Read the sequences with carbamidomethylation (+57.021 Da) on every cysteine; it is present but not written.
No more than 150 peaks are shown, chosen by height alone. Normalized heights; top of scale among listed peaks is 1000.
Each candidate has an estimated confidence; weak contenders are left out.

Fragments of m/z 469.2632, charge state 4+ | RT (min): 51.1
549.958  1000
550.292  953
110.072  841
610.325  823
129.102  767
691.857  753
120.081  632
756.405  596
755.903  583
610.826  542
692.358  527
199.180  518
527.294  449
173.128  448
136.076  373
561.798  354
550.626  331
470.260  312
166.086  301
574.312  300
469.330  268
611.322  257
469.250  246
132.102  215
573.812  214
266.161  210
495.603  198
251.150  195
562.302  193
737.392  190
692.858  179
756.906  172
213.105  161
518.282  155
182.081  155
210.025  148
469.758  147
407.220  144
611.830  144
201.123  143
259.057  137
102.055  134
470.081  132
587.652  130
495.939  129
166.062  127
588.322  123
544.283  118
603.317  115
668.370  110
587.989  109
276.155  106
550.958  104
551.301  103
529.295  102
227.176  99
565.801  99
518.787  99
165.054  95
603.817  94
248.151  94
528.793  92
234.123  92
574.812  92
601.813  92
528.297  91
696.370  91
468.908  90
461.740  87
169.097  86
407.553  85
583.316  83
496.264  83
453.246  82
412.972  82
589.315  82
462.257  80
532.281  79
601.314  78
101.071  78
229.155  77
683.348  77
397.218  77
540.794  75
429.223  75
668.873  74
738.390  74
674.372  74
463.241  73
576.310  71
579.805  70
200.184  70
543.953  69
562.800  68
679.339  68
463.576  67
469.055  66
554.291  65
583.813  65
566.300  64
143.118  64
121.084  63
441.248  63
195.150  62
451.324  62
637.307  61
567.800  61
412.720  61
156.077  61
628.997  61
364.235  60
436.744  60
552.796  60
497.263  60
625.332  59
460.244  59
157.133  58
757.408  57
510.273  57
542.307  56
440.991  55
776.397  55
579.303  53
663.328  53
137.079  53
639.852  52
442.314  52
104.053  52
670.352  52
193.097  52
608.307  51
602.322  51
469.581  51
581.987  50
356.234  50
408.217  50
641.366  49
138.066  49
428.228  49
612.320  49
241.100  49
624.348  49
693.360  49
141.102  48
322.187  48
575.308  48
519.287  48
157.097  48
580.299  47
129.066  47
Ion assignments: y13^3+ = 549.958 | y13^3+ 13C = 550.292 | imm. H = 110.072 | y10^2+ = 610.325 | y11^2+ = 691.857 | y12^2+ 13C = 756.405 | y12^2+ = 755.903 | y10^2+ 13C = 610.826 | y11^2+ 13C = 692.358 | a2 = 199.180 | SL-CO internal = 173.128 | imm. Y = 136.076 | y9^2+ = 561.798 | y13^3+ 13C2 = 550.626 | HK internal = 266.161 | IH internal = 251.150 | y9^2+ 13C = 562.302 | y11^2+ 13C2 = 692.858 | y12^2+ 13C2 = 756.906 | y8^2+ = 518.282 | y1 = 182.081 | y10^3+ = 407.220 | SL internal = 201.123 | imm. E = 102.055 | y14^3+ = 587.652 | y14^3+ 13C2 = 588.322 | y14^3+ 13C = 587.989 | y4^2+ = 276.155 | y13^3+ 13C3 = 550.958 | b2 = 227.176 | y8^2+ 13C = 518.787 | y10-NH3^2+ = 601.813 | y7^2+ = 461.740 | y10^3+ 13C = 407.553 | y13^4+ 13C = 412.972 | y10-H2O^2+ = 601.314 | y11-NH3^2+ = 683.348 | y6^2+ = 397.218 | HKY internal = 429.223 | a2 13C = 200.184 | y9^2+ 13C2 = 562.800 | y13^4+ = 412.720 | b3 = 364.235 | y9-H2O^2+ = 552.796 | y12^2+ 13C3 = 757.408 | IHKY internal = 542.307 | y14^4+ = 440.991 | y6-NH3 = 776.397 | imm. Y 13C = 137.079 | y11^2+ 13C3 = 693.360 | y8^2+ 13C2 = 519.287
Leading candidate: IIHKYPSLELERRGY - 99%
Modified residues: none
Chemical formula: C86H136N24O23
Precursor mass error: +1.4 ppm
Bonds covered: 11 of 14
Protein match: Heterochromatin protein 1-binding protein 3 (HP1BP3, Q5SSJ5)
Taxon: Homo sapiens
Observed mass: 1873.024 Da
Order not fixed by the main ion series: L10-E11, R12-G14

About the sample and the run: Biological source: Homo sapiens. Sample conditions: material: prefrontal cortex, sarkosyl-insoluble filament extract; clinical group: FTLD-TDP type C; extract: sarkosyl-insoluble, chymotrypsin digest; fraction: 3. The protein sample was treated with chymotrypsin for digestion. Tandem mass spectra were obtained on Q Exactive Plus by means of HCD fragmentation.